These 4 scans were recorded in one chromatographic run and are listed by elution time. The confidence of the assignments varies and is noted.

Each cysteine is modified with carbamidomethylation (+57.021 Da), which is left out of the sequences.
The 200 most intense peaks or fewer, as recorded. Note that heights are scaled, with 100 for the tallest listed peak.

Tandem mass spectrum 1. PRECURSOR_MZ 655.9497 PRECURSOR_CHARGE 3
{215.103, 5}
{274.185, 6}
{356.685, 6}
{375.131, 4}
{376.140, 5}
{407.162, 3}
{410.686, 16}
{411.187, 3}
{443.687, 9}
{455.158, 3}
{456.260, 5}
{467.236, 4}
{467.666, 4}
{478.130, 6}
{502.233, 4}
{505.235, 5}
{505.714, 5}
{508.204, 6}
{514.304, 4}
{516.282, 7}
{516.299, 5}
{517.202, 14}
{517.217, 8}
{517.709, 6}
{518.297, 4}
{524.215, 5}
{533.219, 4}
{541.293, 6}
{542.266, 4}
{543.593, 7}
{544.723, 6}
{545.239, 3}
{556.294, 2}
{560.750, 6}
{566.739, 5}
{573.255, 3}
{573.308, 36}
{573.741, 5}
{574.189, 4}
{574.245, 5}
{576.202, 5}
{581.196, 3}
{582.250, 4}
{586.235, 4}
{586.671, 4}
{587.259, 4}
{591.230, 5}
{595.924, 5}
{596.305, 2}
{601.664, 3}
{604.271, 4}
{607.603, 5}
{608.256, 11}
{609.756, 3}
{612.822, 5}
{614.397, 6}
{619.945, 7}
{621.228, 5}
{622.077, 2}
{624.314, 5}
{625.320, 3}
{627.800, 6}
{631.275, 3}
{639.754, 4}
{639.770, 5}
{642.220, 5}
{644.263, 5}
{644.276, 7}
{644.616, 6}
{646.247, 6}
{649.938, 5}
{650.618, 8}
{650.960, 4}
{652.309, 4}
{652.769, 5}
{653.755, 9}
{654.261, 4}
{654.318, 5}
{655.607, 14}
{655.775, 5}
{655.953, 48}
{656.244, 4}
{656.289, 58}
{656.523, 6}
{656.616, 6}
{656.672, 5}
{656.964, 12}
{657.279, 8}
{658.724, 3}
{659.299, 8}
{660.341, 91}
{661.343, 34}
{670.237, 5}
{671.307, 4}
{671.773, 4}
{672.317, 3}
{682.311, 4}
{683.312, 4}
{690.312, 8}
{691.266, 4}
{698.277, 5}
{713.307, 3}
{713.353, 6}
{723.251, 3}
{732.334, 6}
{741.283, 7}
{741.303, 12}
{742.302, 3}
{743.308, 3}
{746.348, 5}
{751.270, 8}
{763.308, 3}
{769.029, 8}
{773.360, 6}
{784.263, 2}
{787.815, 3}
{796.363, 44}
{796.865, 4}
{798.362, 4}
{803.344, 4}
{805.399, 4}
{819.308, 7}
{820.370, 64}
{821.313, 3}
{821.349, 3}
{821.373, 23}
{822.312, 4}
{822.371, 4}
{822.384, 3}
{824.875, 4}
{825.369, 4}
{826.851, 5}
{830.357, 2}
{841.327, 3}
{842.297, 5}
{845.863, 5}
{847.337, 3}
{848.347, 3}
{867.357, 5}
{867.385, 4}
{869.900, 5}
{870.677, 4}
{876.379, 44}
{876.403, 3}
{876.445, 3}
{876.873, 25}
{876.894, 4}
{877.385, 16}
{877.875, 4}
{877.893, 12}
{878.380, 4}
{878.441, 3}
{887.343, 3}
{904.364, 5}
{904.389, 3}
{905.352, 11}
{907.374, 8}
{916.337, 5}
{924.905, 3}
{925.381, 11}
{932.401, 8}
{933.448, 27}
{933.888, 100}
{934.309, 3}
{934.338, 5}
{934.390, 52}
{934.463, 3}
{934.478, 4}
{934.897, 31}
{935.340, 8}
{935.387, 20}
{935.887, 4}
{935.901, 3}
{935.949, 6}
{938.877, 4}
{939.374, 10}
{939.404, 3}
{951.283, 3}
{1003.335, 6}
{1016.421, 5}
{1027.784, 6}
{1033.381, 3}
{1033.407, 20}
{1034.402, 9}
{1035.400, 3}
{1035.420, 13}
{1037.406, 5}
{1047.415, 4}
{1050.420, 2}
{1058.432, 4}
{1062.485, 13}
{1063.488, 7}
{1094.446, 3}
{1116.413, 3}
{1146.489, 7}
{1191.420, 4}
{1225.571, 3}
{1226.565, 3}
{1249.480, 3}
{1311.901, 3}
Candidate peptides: {"VDCTQHYELCSGNQVR": "confident"}
Calculated monoisotopic mass: 1964.8469 Da; Matched intensity: 53%; Organism: Homo sapiens
Fragment matches:
m/z 215.103: b2
m/z 274.185: y2
m/z 375.131: b3
m/z 410.686: y7(2+)
m/z 411.187: y7(2+) isotope
m/z 443.687: b7-H2O(2+)
m/z 467.236: y8(2+)
m/z 508.204: b8-H2O(2+)
m/z 516.282: y4
m/z 517.202: b8(2+)
m/z 573.308: y5
m/z 573.741: b9(2+)
m/z 574.245: b9(2+) isotope
m/z 586.235: b5-H2O
m/z 604.271: y10-H2O(2+)
m/z 649.938: prec-H2O(3+)
m/z 653.755: b10(2+)
m/z 654.261: b10(2+) isotope
m/z 655.953: prec(3+)
m/z 656.289: prec(3+) isotope
m/z 660.341: y6
m/z 661.343: y6 isotope
m/z 741.303: b6
m/z 742.302: b6 isotope
m/z 743.308: b6 2nd isotope
m/z 796.363: y13(2+)
m/z 796.865: y13(2+) isotope
m/z 803.344: y7-NH3
m/z 820.370: y7
m/z 821.373: y7 isotope
m/z 822.371: y7 2nd isotope
m/z 867.385: y14-H2O(2+)
m/z 876.379: y14(2+)
m/z 887.343: b7-NH3
m/z 904.364: b7
m/z 925.381: y15-NH3(2+)
m/z 933.448: y8
m/z 933.888: y15(2+)
m/z 934.390: y15(2+) isotope
m/z 934.897: y15(2+) 2nd isotope
m/z 1033.407: b8
m/z 1034.402: b8 isotope
m/z 1035.400: b8 2nd isotope
m/z 1062.485: y9
m/z 1063.488: y9 isotope
m/z 1146.489: b9
m/z 1225.571: y10
m/z 1226.565: y10 isotope

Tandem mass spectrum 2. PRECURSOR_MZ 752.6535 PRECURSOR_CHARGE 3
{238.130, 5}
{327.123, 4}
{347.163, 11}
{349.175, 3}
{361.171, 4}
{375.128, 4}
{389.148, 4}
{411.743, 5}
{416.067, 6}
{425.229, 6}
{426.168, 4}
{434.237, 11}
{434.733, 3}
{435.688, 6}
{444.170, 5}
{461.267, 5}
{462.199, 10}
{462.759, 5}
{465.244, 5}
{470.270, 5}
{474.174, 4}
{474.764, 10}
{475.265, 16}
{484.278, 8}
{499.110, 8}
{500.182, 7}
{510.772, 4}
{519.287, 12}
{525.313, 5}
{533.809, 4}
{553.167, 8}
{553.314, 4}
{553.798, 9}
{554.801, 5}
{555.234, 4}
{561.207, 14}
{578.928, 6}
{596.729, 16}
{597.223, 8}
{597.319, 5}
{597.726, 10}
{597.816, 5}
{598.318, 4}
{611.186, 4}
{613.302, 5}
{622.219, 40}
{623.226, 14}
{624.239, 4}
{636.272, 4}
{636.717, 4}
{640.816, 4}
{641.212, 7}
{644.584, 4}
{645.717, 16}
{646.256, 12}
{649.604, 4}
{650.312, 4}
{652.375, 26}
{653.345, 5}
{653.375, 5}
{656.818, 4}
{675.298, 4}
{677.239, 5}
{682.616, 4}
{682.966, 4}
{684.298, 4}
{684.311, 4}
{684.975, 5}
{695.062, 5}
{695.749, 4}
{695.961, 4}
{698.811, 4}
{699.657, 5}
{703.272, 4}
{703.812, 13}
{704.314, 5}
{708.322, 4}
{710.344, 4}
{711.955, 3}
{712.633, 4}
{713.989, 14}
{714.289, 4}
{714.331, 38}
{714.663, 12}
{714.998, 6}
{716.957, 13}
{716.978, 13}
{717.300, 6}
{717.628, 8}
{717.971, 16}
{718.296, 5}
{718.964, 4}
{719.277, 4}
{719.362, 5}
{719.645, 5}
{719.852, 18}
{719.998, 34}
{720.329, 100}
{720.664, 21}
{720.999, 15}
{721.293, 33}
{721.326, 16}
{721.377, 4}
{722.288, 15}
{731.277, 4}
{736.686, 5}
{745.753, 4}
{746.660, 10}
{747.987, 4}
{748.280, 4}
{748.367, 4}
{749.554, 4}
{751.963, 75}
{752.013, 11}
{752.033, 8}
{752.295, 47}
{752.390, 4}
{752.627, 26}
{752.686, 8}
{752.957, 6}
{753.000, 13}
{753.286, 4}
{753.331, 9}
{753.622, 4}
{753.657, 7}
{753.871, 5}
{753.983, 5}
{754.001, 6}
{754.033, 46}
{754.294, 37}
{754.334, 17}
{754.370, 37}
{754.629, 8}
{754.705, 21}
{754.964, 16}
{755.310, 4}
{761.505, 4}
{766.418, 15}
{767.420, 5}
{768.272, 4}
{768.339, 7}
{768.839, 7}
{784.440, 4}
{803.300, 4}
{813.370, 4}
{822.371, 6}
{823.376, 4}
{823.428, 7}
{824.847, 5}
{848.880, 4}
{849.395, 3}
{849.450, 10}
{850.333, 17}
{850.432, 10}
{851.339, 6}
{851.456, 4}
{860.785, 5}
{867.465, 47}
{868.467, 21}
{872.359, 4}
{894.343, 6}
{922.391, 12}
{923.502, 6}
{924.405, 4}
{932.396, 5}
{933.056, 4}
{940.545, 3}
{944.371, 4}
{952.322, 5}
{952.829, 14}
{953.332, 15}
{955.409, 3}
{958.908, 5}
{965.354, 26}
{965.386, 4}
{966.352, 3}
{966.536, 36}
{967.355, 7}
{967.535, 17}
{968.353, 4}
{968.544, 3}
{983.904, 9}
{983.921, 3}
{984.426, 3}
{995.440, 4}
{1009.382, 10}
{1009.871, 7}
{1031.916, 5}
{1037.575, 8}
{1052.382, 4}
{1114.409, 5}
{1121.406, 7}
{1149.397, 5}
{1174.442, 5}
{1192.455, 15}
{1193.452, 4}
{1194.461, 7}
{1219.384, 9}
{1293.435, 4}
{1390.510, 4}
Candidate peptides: {"AVRPEVNTVAS(+79.97)SDEVCDGDR": "leaning", "AVRPEVNTVASS(+79.97)DEVCDGDR": "doubtful"}
Organism: Homo sapiens
Fragment matches (best match):
m/z 347.163: y3
m/z 389.148: int. EVC
m/z 425.229: b8-H2O(2+)
m/z 434.237: b8(2+)
m/z 462.199: y4
m/z 474.174: y8-H2O(2+)
m/z 474.764: b9-H2O(2+)
m/z 475.265: b9-NH3(2+)
m/z 510.772: b10-NH3(2+)
m/z 519.287: b10(2+)
m/z 525.313: a5
m/z 553.314: b5
m/z 553.798: b11-H3PO4(2+)
m/z 561.207: y10-H3PO4(2+)
m/z 596.729: y11-H3PO4(2+)
m/z 597.319: b12-H3PO4(2+)
m/z 597.816: b12-H3PO4(2+) isotope
m/z 598.318: b12-H3PO4(2+) 2nd isotope
m/z 622.219: y5
m/z 623.226: y5 isotope
m/z 636.717: y11-H2O(2+)
m/z 645.717: y11(2+)
m/z 646.256: y12-H3PO4(2+)
m/z 652.375: b6
m/z 653.375: b6 isotope
m/z 703.272: y6-H2O
m/z 703.812: b13(2+)
m/z 704.314: b13(2+) isotope
m/z 719.362: b14-H3PO4(2+)
m/z 719.998: prec-H3PO4(3+)
m/z 721.293: y6
m/z 746.660: prec-H2O(3+)
m/z 766.418: b7
m/z 767.420: b7 isotope
m/z 768.339: b14(2+)
m/z 768.839: b14(2+) isotope
m/z 849.450: b8-H2O
m/z 850.333: y7
m/z 850.432: b8-NH3
m/z 851.339: y7 isotope
m/z 867.465: b8
m/z 868.467: b8 isotope
m/z 955.409: b17(2+)
m/z 965.354: y8
m/z 965.386: y17(2+)
m/z 966.352: y8 isotope
m/z 966.536: b9
m/z 967.535: b9 isotope
m/z 968.544: b9 2nd isotope
m/z 983.904: b18(2+)
m/z 1037.575: b10
m/z 1052.382: y9
m/z 1121.406: y10-H3PO4
m/z 1192.455: y11-H3PO4
m/z 1193.452: y11-H3PO4 isotope
m/z 1219.384: y10

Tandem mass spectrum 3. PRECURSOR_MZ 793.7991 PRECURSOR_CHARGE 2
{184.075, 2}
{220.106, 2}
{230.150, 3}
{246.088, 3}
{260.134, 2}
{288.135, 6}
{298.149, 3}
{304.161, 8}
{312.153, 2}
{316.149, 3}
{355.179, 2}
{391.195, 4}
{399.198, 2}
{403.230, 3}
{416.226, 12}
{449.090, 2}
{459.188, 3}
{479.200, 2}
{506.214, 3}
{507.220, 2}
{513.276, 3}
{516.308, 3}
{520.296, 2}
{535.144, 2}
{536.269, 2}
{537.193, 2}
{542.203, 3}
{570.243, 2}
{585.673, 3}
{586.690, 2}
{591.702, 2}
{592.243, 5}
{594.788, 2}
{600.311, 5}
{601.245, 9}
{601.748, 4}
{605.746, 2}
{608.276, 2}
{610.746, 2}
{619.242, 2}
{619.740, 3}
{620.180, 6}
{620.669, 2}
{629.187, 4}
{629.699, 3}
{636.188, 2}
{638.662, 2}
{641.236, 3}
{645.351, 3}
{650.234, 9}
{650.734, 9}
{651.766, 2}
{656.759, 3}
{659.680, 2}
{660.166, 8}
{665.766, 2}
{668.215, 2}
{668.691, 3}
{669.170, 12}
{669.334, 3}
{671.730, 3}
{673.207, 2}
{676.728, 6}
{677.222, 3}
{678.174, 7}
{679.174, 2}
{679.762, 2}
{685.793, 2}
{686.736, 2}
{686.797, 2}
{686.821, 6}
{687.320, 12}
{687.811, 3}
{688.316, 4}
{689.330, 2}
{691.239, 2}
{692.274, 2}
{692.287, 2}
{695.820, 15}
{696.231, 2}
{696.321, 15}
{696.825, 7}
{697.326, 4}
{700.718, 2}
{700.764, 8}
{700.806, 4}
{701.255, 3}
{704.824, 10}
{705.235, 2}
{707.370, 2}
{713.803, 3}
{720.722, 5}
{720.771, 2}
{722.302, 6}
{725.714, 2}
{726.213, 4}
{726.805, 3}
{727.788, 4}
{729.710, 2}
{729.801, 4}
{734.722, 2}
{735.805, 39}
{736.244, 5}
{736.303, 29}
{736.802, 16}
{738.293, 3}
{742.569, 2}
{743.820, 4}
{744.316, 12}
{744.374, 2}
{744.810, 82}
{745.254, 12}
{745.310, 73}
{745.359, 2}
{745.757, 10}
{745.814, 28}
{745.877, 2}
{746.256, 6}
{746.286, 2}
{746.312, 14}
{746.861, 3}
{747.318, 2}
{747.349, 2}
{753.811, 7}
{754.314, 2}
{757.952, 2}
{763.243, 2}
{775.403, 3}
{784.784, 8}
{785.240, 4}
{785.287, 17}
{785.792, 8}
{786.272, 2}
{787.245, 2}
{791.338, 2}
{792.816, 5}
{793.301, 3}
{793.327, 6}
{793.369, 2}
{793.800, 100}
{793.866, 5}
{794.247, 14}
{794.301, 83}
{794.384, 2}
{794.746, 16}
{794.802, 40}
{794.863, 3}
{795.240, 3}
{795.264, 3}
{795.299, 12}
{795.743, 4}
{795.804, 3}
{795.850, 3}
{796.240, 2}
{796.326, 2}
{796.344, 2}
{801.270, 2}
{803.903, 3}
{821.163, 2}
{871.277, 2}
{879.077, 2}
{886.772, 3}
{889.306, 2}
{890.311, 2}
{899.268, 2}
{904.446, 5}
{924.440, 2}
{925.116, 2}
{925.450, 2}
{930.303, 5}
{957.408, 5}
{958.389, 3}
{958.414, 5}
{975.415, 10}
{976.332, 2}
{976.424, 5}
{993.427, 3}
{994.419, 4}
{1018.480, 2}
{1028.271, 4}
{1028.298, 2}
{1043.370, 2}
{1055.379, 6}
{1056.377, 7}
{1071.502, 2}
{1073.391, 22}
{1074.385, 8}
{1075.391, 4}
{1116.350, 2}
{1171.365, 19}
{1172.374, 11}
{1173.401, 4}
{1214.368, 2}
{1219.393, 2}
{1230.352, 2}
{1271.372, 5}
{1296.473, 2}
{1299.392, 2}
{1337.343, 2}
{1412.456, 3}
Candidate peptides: {"WTKPSS(+79.97)FS(+79.97)DSER": "fairly confident", "WTKPS(+79.97)SFS(+79.97)DSER": "doubtful"}
Calculated monoisotopic mass: 1585.5851 Da; Matched intensity: 47%; Organism: Homo sapiens
Fragment matches (best match):
m/z 260.134: a2
m/z 288.135: b2
m/z 304.161: y2
m/z 391.195: y3
m/z 399.198: b3-NH3
m/z 416.226: b3
m/z 506.214: y4
m/z 507.220: y4 isotope
m/z 513.276: b4
m/z 537.193: y9-H3PO4(2+)
m/z 600.311: b5
m/z 601.245: y10-H3PO4(2+)
m/z 601.748: y10-H3PO4(2+) isotope
m/z 641.236: y10-H2O(2+)
m/z 650.234: y10(2+)
m/z 650.734: y10(2+) isotope
m/z 651.766: y11-H3PO4(2+)
m/z 669.334: b6-H3PO4
m/z 673.207: y5
m/z 700.764: y11(2+)
m/z 722.302: y6-H3PO4
m/z 744.810: prec-H3PO4(2+)
m/z 745.310: prec-H3PO4(2+) isotope
m/z 745.814: prec-H3PO4(2+) 2nd isotope
m/z 784.784: prec-H2O(2+)
m/z 785.287: prec-NH3(2+)
m/z 785.792: prec-NH3(2+) isotope
m/z 793.800: prec(2+)
m/z 794.301: prec(2+) isotope
m/z 794.802: prec(2+) 2nd isotope
m/z 889.306: y7-H3PO4
m/z 890.311: y7-H3PO4 isotope
m/z 976.332: y8-H3PO4
m/z 1073.391: y9-H3PO4
m/z 1171.365: y9
m/z 1172.374: y9 isotope
m/z 1412.456: b11

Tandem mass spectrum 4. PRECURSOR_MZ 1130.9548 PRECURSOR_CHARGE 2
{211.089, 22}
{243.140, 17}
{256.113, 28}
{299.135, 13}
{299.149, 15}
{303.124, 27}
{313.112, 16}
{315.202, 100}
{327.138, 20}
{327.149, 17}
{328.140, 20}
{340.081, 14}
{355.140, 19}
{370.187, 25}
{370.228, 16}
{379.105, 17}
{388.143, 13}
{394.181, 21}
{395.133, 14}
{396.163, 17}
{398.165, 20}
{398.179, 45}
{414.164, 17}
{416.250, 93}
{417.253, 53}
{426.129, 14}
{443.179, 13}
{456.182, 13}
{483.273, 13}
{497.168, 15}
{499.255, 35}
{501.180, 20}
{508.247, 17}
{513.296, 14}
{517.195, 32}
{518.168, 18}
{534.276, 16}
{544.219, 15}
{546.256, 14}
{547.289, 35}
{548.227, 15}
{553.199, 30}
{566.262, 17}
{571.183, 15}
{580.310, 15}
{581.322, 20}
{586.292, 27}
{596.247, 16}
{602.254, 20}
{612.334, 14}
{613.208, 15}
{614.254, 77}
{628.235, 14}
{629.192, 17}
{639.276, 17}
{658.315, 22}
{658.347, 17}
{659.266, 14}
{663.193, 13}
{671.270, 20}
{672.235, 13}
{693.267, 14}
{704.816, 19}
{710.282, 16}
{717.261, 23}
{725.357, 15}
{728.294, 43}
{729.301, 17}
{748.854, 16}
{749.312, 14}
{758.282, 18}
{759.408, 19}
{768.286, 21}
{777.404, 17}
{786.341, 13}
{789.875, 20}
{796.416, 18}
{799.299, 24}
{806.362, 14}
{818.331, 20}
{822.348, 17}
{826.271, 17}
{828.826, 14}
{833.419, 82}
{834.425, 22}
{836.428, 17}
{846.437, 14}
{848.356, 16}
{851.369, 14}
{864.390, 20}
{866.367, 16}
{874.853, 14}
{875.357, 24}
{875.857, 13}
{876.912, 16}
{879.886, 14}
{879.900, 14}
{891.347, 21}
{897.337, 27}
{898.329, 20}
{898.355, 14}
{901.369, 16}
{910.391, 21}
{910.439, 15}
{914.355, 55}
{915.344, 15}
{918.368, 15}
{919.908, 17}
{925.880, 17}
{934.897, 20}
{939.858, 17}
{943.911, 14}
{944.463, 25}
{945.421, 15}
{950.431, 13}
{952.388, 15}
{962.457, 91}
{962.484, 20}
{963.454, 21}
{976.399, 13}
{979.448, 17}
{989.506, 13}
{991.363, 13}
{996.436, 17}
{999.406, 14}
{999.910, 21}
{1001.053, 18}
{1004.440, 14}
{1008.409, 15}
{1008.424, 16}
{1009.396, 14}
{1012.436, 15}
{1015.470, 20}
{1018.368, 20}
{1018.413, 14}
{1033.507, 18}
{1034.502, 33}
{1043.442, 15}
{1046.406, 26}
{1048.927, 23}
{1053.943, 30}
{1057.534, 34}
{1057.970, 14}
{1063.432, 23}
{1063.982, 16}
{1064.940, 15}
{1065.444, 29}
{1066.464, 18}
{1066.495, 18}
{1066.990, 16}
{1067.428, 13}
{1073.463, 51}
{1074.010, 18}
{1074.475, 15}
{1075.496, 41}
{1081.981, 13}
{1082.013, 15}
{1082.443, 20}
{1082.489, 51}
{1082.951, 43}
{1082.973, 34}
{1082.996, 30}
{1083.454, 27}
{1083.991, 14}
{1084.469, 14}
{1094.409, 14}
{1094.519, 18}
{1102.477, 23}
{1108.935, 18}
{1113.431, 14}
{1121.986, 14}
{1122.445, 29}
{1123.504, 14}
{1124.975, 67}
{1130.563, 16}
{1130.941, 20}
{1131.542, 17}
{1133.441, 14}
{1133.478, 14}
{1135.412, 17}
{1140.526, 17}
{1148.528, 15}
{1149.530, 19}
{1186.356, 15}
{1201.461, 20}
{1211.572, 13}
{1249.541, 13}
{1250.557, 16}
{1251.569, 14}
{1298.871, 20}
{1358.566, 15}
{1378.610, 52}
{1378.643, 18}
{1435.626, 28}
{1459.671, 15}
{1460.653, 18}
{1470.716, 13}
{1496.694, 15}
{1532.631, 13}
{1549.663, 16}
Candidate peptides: {"AS(+79.97)WASENGETDAEGTQMTPAK": "leaning", "ASWAS(+79.97)ENGETDAEGTQMTPAK": "doubtful"}
Organism: Homo sapiens
Fragment matches (best match):
m/z 315.202: y3
m/z 327.149: b3-H3PO4
m/z 388.143: int. SENG
m/z 398.179: b4-H3PO4
m/z 416.250: y4
m/z 417.253: y4 isotope
m/z 508.247: y10-H2O(2+)
m/z 547.289: y5
m/z 566.262: y11-NH3(2+)
m/z 614.254: b6-H3PO4
m/z 658.315: y6-NH3
m/z 728.294: b7-H3PO4
m/z 729.301: b7-H3PO4 isotope
m/z 826.271: b7
m/z 833.419: y8
m/z 834.425: y8 isotope
m/z 874.853: y17-NH3(2+)
m/z 875.357: y17-NH3(2+) isotope
m/z 875.857: y17-NH3(2+) 2nd isotope
m/z 910.391: y18-NH3(2+)
m/z 914.355: b9-H3PO4
m/z 944.463: y9-H2O
m/z 945.421: y9-NH3
m/z 962.457: y9
m/z 963.454: y9 isotope
m/z 1015.470: y10-H2O
m/z 1033.507: y10
m/z 1081.981: prec-H3PO4(2+)
m/z 1122.445: prec-NH3(2+)
m/z 1148.528: y11
m/z 1149.530: y11 isotope
m/z 1201.461: b12-H3PO4
m/z 1378.610: y13
m/z 1435.626: y14
m/z 1532.631: y15-NH3
m/z 1549.663: y15

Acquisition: Taxon: Homo sapiens. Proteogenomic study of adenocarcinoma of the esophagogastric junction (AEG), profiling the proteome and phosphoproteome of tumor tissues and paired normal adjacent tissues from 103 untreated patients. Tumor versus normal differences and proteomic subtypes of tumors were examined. Digest: trypsin. Acquired on autoflex.